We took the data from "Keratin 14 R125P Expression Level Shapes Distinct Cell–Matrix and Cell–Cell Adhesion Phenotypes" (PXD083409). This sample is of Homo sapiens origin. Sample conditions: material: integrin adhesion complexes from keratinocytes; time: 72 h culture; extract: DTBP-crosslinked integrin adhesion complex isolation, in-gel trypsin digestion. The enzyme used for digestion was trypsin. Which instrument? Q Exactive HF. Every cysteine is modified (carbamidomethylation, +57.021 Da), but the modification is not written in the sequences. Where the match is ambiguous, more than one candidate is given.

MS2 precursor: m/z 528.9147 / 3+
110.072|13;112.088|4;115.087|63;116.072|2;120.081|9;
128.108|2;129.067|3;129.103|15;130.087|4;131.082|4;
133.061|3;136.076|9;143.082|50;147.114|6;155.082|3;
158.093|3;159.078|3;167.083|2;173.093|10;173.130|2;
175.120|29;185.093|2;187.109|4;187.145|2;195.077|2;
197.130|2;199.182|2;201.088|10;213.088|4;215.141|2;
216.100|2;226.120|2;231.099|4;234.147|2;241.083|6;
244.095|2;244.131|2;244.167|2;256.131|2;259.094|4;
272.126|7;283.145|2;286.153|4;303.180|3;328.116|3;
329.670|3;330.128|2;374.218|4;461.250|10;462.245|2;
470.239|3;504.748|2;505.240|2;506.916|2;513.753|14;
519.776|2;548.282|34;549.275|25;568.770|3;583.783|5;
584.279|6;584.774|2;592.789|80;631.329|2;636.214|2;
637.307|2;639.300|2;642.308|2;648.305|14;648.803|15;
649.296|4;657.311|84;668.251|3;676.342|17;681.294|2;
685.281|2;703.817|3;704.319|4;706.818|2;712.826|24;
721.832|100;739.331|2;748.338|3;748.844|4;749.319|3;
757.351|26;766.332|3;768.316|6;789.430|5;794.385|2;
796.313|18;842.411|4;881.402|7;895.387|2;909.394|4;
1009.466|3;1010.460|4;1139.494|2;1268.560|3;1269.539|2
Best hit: not identified
Measured neutral mass: 1583.722 Da